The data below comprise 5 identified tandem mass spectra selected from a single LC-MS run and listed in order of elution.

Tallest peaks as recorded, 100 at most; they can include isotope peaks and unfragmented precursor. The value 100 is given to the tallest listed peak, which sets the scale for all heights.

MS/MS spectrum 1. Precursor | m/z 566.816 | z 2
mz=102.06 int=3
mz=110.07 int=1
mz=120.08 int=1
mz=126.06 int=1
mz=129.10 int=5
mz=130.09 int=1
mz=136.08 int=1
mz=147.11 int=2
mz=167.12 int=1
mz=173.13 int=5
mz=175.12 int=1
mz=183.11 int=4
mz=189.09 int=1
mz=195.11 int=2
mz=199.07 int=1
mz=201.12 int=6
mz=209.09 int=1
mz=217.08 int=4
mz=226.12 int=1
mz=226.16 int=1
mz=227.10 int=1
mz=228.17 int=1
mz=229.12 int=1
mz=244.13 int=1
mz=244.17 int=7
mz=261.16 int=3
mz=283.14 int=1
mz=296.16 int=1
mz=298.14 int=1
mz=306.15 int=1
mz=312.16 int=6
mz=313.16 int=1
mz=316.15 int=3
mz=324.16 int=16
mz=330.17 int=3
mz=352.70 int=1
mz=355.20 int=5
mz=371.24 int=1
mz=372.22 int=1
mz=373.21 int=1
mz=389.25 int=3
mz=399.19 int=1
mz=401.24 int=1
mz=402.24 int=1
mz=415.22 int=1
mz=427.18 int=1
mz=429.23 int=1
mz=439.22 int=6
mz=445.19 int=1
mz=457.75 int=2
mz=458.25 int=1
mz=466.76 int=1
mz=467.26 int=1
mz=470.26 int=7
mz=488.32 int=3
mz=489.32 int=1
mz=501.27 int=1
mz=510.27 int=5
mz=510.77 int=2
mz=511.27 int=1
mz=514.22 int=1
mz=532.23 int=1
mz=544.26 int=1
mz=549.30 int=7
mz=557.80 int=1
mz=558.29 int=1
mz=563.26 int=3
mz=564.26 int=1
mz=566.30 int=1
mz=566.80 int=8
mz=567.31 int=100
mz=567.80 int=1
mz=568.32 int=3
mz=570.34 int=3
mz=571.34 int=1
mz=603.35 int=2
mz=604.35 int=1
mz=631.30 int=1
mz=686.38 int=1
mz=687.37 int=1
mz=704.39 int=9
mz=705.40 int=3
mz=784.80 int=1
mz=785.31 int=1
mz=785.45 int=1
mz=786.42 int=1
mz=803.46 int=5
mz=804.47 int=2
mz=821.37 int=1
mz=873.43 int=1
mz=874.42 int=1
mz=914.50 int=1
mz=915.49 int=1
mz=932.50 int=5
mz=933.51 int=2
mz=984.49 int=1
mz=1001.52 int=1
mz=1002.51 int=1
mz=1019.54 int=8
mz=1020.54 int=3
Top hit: ISEVTDVKNK
Conf.: high, 99%
PTMs: none
From protein: Tektin-5 (TEKT5, Q96M29)
Residues: 346-355
Precursor neutral mass: 1131.617 Da
Annotation:
  102.06 immonium E
  129.10 y1-H2O
  130.09 y1-NH3
  147.11 y1
  173.13 a2
  183.11 b2-H2O
  189.09 int SE-CO
  199.07 int SE-H2O
  201.12 b2
  217.08 int SE
  228.17 int VK
  229.12 int EV
  244.13 y2-NH3
  261.16 y2
  298.14 int SEV-H2O
  312.16 b3-H2O
  313.16 b3-H2O M+1
  316.15 int SEV
  330.17 b3
  352.70 y6++
  371.24 y3-H2O
  372.22 y3-NH3
  389.25 y3
  401.24 a4
  402.24 y7++
  415.22 int VTDV
  429.23 b4
  445.19 int EVTD
  457.75 y8-H2O++
  458.25 y8-H2O++ M+1
  466.76 y8++
  467.26 y8++ M+1
  488.32 y4
  489.32 y4 M+1
  501.27 y9-H2O++
  510.27 y9++
  510.77 y9++ M+1
  511.27 y9++ M+2
  557.80 prec-H2O++
  603.35 y5
  604.35 y5 M+1
  686.38 y6-H2O
  687.37 y6-NH3
  704.39 y6
  705.40 y6 M+1
  785.45 y7-H2O
  803.46 y7
  804.47 y7 M+1
  914.50 y8-H2O
  915.49 y8-H2O M+1
  932.50 y8
  933.51 y8 M+1
  1001.52 y9-H2O
  1002.51 y9-NH3
  1019.54 y9
  1020.54 y9 M+1

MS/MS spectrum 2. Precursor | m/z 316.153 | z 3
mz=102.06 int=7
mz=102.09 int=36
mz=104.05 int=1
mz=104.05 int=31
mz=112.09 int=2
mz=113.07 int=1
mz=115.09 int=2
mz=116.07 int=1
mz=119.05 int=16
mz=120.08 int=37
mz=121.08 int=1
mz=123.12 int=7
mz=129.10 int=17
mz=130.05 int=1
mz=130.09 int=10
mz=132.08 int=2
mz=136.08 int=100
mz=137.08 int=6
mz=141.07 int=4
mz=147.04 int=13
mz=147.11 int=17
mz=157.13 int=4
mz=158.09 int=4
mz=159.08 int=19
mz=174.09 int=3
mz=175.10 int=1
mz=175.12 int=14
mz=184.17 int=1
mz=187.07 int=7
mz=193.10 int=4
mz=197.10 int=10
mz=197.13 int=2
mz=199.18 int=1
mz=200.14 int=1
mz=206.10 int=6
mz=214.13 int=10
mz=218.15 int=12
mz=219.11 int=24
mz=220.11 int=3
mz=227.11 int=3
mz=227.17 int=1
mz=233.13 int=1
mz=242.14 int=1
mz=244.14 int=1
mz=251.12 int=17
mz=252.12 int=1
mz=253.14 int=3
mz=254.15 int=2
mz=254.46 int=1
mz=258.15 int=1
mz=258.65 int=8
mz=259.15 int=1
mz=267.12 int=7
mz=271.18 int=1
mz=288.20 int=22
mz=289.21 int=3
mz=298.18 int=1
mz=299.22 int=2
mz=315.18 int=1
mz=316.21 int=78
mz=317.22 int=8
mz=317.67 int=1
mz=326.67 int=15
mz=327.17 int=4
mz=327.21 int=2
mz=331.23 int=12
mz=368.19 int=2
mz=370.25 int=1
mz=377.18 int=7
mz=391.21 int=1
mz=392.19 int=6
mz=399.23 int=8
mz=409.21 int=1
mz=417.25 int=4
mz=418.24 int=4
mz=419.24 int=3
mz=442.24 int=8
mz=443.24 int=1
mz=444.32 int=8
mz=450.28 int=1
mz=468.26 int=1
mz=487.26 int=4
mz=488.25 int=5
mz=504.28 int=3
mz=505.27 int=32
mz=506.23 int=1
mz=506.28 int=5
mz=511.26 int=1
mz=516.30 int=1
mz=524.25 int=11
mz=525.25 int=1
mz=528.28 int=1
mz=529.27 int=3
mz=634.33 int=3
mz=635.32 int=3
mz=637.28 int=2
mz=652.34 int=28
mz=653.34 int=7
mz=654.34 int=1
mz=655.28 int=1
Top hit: YMFSRDK
Conf.: high, 99%
PTMs: none
From protein: Glyceraldehyde-3-phosphate dehydrogenase, testis-specific (GAPDHS, O14556)
Residues: 402-408
Precursor neutral mass: 945.437 Da
Annotation:
  104.05 immonium M
  112.09 immonium R-NH3
  120.08 immonium F
  121.08 immonium F M+1
  129.10 y1-H2O
  130.09 y1-NH3
  136.08 immonium Y
  137.08 immonium Y M+1
  147.11 y1
  244.14 int SR
  253.14 y4++
  267.12 a2
  326.67 y5++
  327.17 y5++ M+1
  391.21 int FSR
  392.19 y6++
  418.24 y3
  487.26 y4-H2O
  488.25 y4-NH3
  505.27 y4
  506.28 y4 M+1
  634.33 y5-H2O
  652.34 y5
  653.34 y5 M+1
  654.34 y5 M+2

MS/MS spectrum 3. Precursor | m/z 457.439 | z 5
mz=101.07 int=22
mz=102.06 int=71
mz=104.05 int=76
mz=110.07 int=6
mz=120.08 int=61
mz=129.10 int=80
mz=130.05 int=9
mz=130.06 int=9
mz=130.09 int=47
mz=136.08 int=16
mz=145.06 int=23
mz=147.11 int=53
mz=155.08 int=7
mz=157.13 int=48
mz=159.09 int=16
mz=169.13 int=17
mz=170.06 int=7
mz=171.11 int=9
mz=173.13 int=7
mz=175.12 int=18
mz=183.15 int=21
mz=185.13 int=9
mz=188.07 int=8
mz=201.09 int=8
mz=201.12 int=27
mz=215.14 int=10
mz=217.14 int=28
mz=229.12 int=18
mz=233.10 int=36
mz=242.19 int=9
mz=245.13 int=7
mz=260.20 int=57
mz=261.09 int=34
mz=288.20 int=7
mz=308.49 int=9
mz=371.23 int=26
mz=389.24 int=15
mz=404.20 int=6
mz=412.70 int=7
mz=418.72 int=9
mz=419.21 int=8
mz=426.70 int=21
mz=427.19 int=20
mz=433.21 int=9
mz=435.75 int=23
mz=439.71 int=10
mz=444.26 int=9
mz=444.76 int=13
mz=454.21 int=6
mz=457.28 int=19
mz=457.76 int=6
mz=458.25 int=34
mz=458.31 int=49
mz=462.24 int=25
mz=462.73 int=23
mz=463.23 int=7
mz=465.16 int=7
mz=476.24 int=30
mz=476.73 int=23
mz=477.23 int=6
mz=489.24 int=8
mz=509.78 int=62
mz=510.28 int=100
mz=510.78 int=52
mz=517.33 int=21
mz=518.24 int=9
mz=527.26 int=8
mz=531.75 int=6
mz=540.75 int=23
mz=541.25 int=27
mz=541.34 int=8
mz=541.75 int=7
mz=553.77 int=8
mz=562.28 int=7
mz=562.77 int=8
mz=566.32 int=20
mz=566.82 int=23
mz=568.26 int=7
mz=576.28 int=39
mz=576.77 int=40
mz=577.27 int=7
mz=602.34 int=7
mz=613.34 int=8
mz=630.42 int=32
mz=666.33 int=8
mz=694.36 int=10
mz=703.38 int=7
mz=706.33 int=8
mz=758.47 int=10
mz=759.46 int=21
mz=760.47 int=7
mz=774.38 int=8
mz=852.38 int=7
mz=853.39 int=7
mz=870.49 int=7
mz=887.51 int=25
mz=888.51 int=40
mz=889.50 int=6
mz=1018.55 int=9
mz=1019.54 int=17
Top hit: SGNQHKAEVEAIMEQ[+0.9840]LKELK
Conf.: high, 99%
PTMs: deamidation on Q15
From protein: Outer dense fiber protein 2 (ODF2, Q5BJF6)
Residues: 373-392
Precursor neutral mass: 2282.159 Da
Annotation:
  101.07 immonium Q
  102.06 immonium E
  104.05 immonium M
  110.07 immonium H
  129.10 y1-H2O
  130.09 y1-NH3
  145.06 b2
  147.11 y1
  157.13 int AI-CO
  185.13 int AI
  201.09 int AE
  201.12 int EV-CO
  217.14 int IM-CO
  229.12 int EV
  233.10 int ME-CO
  242.19 y2-H2O
  245.13 int IM
  260.20 y2
  261.09 int ME
  371.23 y3-H2O
  389.24 y3
  426.70 b8++
  435.75 y7-H2O++
  444.76 y7++
  476.24 b9++
  510.28 y8++
  510.78 y8++ M+1
  517.33 y4
  531.75 b10-H2O++
  540.75 b10++
  541.25 b10++ M+1
  566.82 y9++
  576.28 b11++
  602.34 y10++
  630.42 y5
  706.33 b7-NH3
  759.46 y6
  760.47 y6 M+1
  852.38 b8
  853.39 b8 M+1
  870.49 y7-H2O
  888.51 y7
  889.50 y7 M+1
  1019.54 y8

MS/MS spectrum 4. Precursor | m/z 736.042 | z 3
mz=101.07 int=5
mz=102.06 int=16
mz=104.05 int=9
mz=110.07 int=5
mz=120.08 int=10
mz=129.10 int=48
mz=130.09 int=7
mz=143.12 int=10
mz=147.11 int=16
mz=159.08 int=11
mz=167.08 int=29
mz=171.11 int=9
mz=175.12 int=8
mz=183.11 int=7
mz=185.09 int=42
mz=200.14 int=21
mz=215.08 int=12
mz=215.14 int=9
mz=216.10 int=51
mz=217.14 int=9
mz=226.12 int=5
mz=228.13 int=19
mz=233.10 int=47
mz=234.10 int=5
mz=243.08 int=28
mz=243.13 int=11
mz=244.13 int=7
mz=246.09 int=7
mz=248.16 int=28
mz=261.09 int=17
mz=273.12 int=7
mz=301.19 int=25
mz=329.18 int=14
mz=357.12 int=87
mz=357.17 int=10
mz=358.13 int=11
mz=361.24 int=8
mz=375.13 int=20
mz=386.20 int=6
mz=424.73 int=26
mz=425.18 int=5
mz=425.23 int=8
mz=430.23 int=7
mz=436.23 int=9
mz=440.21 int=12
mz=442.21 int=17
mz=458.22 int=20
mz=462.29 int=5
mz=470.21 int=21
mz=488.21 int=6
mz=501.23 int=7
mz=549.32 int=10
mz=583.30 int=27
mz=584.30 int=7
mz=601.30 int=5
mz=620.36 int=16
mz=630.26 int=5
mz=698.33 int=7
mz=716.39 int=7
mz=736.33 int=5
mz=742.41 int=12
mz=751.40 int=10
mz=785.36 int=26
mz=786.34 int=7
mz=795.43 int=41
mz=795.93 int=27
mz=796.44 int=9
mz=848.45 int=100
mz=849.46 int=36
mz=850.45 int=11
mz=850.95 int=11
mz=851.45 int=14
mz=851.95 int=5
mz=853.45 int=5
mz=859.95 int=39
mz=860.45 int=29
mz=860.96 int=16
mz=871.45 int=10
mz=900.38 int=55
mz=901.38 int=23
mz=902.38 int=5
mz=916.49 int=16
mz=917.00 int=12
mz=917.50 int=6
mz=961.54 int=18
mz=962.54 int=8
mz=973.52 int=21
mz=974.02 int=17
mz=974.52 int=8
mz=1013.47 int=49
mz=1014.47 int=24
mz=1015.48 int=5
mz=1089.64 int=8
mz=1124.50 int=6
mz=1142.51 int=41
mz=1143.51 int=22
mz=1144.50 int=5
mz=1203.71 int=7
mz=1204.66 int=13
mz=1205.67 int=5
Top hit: EMNLEGTNLDKLPMASTITK
Conf.: high, 99%
PTMs: none
From protein: Dynein regulatory complex protein 9 (IQCG, Q9H095)
Residues: 98-117
Precursor neutral mass: 2205.104 Da
Annotation:
  102.06 a1
  104.05 immonium M
  129.10 y1-H2O
  130.09 y1-NH3
  147.11 y1
  159.08 int GT
  200.14 int NL-CO
  215.14 int TI
  216.10 int TN
  228.13 int NL
  233.10 a2
  234.10 a2 M+1
  243.08 b2-H2O
  243.13 int LE
  244.13 int DK
  246.09 int MN
  248.16 y2
  261.09 b2
  273.12 int GTN
  329.18 int TNL
  357.12 b3-H2O
  357.17 int NLE
  358.13 b3-H2O M+1
  361.24 y3
  375.13 b3
  386.20 int GTNL
  424.73 y8++
  425.23 y8++ M+1
  462.29 y4
  470.21 b4-H2O
  488.21 b4
  549.32 y5
  601.30 int PMASTI
  620.36 y6
  716.39 y13++
  751.40 y7
  795.43 y15++
  795.93 y15++ M+1
  796.44 y15++ M+2
  848.45 y8
  849.46 y8 M+1
  850.45 y8 M+2
  859.95 y16++
  860.45 y16++ M+1
  860.96 y16++ M+2
  916.49 y17++
  917.00 y17++ M+1
  917.50 y17++ M+2
  961.54 y9
  962.54 y9 M+1
  973.52 y18++
  974.02 y18++ M+1
  974.52 y18++ M+2
  1089.64 y10
  1204.66 y11
  1205.67 y11 M+1

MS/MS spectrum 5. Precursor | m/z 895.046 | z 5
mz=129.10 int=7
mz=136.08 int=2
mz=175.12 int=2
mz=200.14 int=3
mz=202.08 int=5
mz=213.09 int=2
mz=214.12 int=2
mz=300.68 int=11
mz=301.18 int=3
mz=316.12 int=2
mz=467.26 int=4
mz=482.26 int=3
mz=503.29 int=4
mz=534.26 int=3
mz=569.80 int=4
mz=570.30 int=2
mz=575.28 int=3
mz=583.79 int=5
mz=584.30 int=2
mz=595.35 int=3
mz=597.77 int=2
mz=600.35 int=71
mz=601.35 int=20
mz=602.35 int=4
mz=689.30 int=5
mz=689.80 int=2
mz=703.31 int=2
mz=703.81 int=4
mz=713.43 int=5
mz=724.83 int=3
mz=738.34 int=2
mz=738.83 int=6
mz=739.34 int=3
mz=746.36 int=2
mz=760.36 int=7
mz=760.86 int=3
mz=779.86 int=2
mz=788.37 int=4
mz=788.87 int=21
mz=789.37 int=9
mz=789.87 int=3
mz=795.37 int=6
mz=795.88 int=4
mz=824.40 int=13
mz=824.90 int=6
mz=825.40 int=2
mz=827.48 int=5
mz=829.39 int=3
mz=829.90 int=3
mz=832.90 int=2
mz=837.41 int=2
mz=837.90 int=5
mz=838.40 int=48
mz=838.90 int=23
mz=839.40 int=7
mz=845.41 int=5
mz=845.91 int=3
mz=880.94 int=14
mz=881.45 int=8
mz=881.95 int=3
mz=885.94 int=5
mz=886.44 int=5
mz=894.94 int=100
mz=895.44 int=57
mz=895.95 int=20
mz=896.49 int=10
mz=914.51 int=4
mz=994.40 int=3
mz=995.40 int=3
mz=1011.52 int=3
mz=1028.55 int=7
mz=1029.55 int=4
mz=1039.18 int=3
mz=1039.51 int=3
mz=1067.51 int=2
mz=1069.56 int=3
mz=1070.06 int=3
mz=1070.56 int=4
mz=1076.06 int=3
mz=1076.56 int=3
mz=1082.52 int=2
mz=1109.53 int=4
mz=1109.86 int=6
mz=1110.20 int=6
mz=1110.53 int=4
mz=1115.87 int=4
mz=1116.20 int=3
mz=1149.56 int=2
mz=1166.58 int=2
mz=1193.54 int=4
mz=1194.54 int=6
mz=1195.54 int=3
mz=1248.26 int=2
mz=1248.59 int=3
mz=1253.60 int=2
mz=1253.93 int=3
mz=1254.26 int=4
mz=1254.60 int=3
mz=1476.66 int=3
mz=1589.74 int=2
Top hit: [-17.0265]-QKQVKDNENVVNEYSSELEKHQLYIDETVNSNIPTNLR
Conf.: fairly high, 90%
PTMs: cyclisation to pyroglutamate on the N-terminus
From protein: Fibrinogen beta chain (FGB, P02675)
Residues: 159-196
Precursor neutral mass: 4470.194 Da
Annotation:
  136.08 immonium Y
  175.12 y1
  300.68 y5++
  301.18 y5++ M+1
  316.12 int NSN
  467.26 b4
  503.29 y4
  534.26 b9++
  575.28 b10-NH3++
  583.79 b10++
  584.30 b10++ M+1
  600.35 y5
  601.35 y5 M+1
  602.35 y5 M+2
  713.43 y6
  746.36 b13-NH3++
  827.48 y7
  914.51 y8
  1011.52 y9-NH3
  1028.55 y9
  1029.55 y9 M+1
  1067.51 b9
  1149.56 b10-NH3
  1166.58 b10
  1253.60 b32+++
  1253.93 b32+++ M+1
  1254.26 b32+++ M+2
  1254.60 b32+++ M+3

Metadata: Sample: Homo sapiens. Recorded for this sample: material: ejaculated spermatozoa. Digestion: trypsin. The peptide ions were fragmented by HCD.